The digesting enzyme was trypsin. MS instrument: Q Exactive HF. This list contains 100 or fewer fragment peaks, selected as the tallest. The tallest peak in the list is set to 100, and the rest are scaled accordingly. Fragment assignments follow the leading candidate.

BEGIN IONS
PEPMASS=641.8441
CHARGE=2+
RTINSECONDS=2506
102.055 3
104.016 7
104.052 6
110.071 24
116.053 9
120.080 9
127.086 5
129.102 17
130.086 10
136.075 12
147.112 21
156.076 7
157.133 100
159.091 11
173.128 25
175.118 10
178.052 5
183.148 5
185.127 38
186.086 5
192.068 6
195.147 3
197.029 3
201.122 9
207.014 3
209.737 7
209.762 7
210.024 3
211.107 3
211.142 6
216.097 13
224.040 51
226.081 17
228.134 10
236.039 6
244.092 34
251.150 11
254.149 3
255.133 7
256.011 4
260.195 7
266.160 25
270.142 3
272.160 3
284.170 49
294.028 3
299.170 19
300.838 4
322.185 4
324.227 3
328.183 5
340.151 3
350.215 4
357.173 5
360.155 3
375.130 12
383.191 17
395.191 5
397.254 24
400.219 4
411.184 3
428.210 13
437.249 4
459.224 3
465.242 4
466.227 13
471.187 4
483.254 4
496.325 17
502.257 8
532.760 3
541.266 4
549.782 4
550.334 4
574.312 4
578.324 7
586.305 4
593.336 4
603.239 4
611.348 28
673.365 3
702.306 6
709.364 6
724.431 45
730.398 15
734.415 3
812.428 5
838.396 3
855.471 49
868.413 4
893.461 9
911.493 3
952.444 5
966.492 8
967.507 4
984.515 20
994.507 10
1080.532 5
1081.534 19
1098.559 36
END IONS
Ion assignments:
147.112: y1 +K
284.170: y2 +H
397.254: y3 +L
496.325: y4 +V
611.348: y5 +D
724.431: y6 +L
855.471: y7 +M
984.515: y8 +E
1098.559: y9 +N
549.782: y9²⁺
185.127: b2 +AL
299.170: b3 +N
428.210: b4 +E
129.102: y1-H2O
130.086: y1-NH3
266.160: y2-H2O
593.336: y5-H2O
1081.534: y9-NH3
541.266: y9-NH3²⁺
411.184: b4-NH3
868.413: b8-H2O
157.133: a2
400.219: a4
216.097: internal NE-CO
226.081: internal NE-H2O
228.134: internal LN
244.092: internal NE
251.150: internal LH
328.183: internal LDV
350.215: internal VLH
357.173: internal LNE
360.155: internal MLD
375.130: internal NEM
459.224: internal MLDV
465.242: internal DVLH
102.055: immonium E
104.052: immonium M
110.071: immonium H
Best hit: ALNEMLDVLHK
Match probability: 99%
Competing matches: none
Formula: C56H95N15O17S; Calculated monoisotopic mass: 1281.6751 Da; Mass error: -1.1 ppm; Explained intensity: 62%; Bonds covered: 9 of 10; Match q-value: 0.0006; Precursor neutral mass: 1281.674 Da